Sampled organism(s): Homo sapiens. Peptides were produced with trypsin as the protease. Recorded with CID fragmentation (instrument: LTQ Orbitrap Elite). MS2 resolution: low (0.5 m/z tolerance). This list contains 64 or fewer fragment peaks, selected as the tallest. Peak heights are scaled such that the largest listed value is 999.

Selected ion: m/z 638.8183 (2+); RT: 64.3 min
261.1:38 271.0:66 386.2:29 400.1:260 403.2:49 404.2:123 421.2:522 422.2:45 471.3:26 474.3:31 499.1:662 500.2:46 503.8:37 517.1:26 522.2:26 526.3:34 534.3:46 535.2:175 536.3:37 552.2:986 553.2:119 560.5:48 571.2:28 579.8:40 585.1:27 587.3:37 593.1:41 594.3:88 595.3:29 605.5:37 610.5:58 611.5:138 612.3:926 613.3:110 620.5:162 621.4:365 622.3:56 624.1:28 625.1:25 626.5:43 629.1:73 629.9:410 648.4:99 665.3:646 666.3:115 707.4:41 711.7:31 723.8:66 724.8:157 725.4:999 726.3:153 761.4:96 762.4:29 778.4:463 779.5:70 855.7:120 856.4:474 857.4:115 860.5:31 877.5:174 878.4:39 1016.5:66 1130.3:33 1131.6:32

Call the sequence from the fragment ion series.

Precursor m/z 638.8183 at 2+ works out to 1275.622 Da neutral mass.

y series, C-terminal end first, starting from the mass of water plus a proton (19.018):
y2 261.1: +242.1 = maybe E + L/I, or K/Q + N; order not shown
y3 421.2: +160.1 = C(+57.02)
y4 552.2: +131.0 = M
y5 665.3: +113.1 = L/I
y6 778.4: +113.1 = L/I
y7 877.5: +99.1 = V
Step from the last y ion to MH+: 399.1 = a gap, not read here

b ions, from the N-terminus, starting at a proton (1.007):
b2 271.0: +270.0 = maybe N + R; order not shown
b3 400.1: +129.1 = E
b4 499.1: +99.0 = V
b5 612.3: +113.2 = L/I
b6 725.4: +113.1 = L/I
b7 856.4: +131.0 = M
b8 1016.5: +160.1 = C(+57.02)
End of the b ladder to MH+ - H2O: 242.1 = maybe E + L/I, or K/Q + N; order not shown

Combined: {270.0}EVLLMC[Carbamidomethyl]{242.1}. These steps give only the mass of each gap. L is written for L/I.

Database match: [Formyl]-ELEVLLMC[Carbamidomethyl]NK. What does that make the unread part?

Gap 270.0 -> [Formyl]-EL (270.122)
Gap 242.1 -> NK (242.138)
Peptide mass: 1275.620 Da (calculated).

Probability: 0.90
Annotation: 725.4 = b6, 552.2 = y4, 612.3 = b5, 499.1 = b4, 665.3 = y5, 421.2 = y3, 856.4 = b7, 778.4 = y6, 629.9 = p-H2O++, 400.1 = b3, 535.2 = y4-NH3, 877.5 = y7, 726.3 = b6 iso1, 404.2 = y3-NH3, 553.2 = y4 iso1, 857.4 = b7 iso1, 666.3 = y5 iso1, 613.3 = b5 iso1, 761.4 = y6-NH3, 594.3 = b5-H2O, 779.5 = y6 iso1, 1016.5 = b8, 271.0 = b2, 403.2 = y3-H2O, 560.5 = y9++, 500.2 = b4 iso1, 422.2 = y3 iso1, 707.4 = b6-H2O, 878.4 = y7 iso1, 261.1 = y2, 536.3 = y4-NH3 iso1, 503.8 = y8++, 860.5 = y7-NH3, 762.4 = y6-NH3 iso1, 595.3 = b5-H2O iso1, 471.3 = a4